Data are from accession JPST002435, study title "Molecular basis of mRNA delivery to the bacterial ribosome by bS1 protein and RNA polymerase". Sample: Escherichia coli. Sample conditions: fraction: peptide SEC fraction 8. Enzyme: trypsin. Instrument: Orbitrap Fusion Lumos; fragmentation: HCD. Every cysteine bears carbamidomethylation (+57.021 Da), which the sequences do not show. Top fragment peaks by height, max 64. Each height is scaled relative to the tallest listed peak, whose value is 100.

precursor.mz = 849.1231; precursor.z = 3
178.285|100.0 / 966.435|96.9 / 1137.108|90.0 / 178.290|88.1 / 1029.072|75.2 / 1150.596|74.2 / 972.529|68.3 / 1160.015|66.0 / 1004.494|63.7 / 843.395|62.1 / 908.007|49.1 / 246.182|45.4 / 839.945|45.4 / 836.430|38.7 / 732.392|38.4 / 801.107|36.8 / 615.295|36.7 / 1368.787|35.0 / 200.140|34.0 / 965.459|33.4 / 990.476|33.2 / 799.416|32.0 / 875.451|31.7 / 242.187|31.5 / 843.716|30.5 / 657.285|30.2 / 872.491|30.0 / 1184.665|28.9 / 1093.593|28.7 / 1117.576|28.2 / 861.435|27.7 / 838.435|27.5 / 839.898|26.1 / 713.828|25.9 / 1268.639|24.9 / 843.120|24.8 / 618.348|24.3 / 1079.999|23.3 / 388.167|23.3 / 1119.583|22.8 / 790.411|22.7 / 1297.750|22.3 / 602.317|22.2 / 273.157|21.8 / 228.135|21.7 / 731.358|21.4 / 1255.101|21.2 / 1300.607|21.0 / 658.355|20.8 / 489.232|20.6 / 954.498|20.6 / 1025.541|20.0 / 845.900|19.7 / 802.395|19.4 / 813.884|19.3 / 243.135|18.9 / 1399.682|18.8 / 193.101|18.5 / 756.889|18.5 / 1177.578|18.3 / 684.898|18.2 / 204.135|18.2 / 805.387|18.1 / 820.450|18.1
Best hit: SGKSELEAFEVALE(+14.02)NVRPTVEVK, probability 15% / SGKSELEAFEVALENVRPTVE(+14.02)VK, probability 15% / SGKSELEAFEVALENVR(+14.02)PTVEVK, probability 5% / something else, probability 65%
Peak assignments (top candidate):
246.182: y2
1184.665: y10
1297.750: y11
1368.787: y12
684.898: y12^2
872.491: y15^2
908.007: y16^2
972.529: y17^2
1029.072: y18^2
1093.593: y19^2
1137.108: y20^2
801.107: y21^3
273.157: b3
489.232: b5
602.317: b6
731.358: b7
802.395: b8
1177.578: b11
1150.596: b21^2
843.120: p-18^3